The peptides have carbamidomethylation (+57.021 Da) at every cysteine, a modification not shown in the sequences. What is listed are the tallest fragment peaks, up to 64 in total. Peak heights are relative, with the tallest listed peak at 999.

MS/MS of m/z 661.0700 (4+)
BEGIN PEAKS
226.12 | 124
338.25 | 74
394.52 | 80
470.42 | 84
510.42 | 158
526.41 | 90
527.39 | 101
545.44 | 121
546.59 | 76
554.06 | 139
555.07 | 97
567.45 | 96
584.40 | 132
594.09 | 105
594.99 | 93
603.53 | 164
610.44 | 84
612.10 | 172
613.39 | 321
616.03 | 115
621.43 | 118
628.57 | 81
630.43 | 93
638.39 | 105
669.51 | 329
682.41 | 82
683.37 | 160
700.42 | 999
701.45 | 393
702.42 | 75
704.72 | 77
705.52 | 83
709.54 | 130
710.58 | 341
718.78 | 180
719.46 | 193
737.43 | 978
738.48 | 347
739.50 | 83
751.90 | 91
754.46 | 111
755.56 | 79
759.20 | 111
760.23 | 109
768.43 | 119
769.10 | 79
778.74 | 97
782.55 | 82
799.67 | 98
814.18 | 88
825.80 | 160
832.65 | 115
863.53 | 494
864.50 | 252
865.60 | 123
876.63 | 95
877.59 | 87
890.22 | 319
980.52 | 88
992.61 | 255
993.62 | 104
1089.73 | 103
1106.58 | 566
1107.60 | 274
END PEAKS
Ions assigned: y4 at 526.41, y5 at 613.39, y6 at 700.42, y7 at 863.53, y8 at 992.61, y9 at 1106.58, b4 at 510.42, b5 at 638.39, b6 at 737.43, b8 at 980.52, b11++ at 669.51, b13++ at 768.43, b14++ at 825.80, b15++ at 890.22, y6-H2O at 682.41, y6-NH3 at 683.37, y10++ or b10-H2O++ at 603.53, y6 isotope at 701.45, b6 isotope at 738.48, y7 isotope at 864.50, y8 isotope at 993.62, y9 isotope at 1107.60
Leading candidate: (-17.03)-QRQNQVKDNENVVNEYSSHLEK
Chance of being right: 0.99
Not ruled out: n/a
Modified residues: cyclisation to pyroglutamate on the N-terminus | Explained intensity: 59% | Order taken from the database: Q1-N4, K7-D8, N9-N11, H19-K22

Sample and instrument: Species: Ovis aries. Sample conditions: strain: Ile-de-France; material: granulosa cells from preovulatory follicles; fraction: gel band 1. Protease for the digest: trypsin. The mass spectrometer was LTQ Orbitrap Velos. MS2 resolution: low (0.5 m/z tolerance).